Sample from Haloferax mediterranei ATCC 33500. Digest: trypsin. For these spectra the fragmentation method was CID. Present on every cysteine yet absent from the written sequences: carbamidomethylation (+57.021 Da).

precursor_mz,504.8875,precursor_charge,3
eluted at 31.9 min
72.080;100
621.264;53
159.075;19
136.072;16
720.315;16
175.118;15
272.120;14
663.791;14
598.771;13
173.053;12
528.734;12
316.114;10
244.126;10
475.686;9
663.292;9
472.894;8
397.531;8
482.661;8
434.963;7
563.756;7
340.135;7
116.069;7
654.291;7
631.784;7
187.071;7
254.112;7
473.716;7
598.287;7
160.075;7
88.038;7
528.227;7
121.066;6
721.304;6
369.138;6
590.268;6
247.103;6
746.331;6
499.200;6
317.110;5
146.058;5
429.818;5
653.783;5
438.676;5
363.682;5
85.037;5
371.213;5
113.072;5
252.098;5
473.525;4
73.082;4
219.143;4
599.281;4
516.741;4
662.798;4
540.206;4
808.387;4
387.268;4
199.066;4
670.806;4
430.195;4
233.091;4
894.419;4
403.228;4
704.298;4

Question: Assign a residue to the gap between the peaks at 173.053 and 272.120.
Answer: The gap is 99.067, which matches valine (V), residue mass 99.068.

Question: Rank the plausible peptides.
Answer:
1. DGVDAYEMEDGRR (confidence 0.99)

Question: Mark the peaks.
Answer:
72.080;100 immonium V
621.264;53 b6
159.075;19 DA-CO internal
136.072;16 immonium Y
720.315;16 ?
175.118;15 y1
272.120;14 b3
663.791;14 ?
598.771;13 ?
173.053;12 b2
528.734;12 ?
316.114;10 ?
244.126;10 a3
475.686;9 ?
663.292;9 ?
472.894;8 ?
397.531;8 ?
482.661;8 ?
434.963;7 ?
563.756;7 y9^2+
340.135;7 ?
116.069;7 ?
654.291;7 ?
631.784;7 ?
187.071;7 DA internal
254.112;7 b3-H2O
473.716;7 ?
598.287;7 ?
160.075;7 ?
88.038;7 a1
528.227;7 y8^2+
121.066;6 ?
721.304;6 ?
369.138;6 b4-H2O
590.268;6 ?
247.103;6 ?
746.331;6 y6-NH3
499.200;6 precursor-NH3^3+
317.110;5 ?
146.058;5 ?
429.818;5 ?
653.783;5 ?
438.676;5 ?
363.682;5 ?
85.037;5 ?
371.213;5 y3-NH3
113.072;5 ?
252.098;5 ?
473.525;4 ?
73.082;4 immonium V M+1
219.143;4 ?
599.281;4 ?
516.741;4 ?
662.798;4 ?
540.206;4 ?
808.387;4 ?
387.268;4 ?
199.066;4 ?
670.806;4 y11^2+
430.195;4 ?
233.091;4 ?
894.419;4 ?
403.228;4 ?
704.298;4 ?

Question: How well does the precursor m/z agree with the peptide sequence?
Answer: The calculated m/z comes out at 504.8843, for an error of +6.3 ppm.

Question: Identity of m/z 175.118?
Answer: m/z 175.118 = y1; the last residue (R), charge 1+.

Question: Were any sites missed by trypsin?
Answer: 1 skipped, after R12.

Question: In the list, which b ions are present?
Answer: b2, b3 and b6.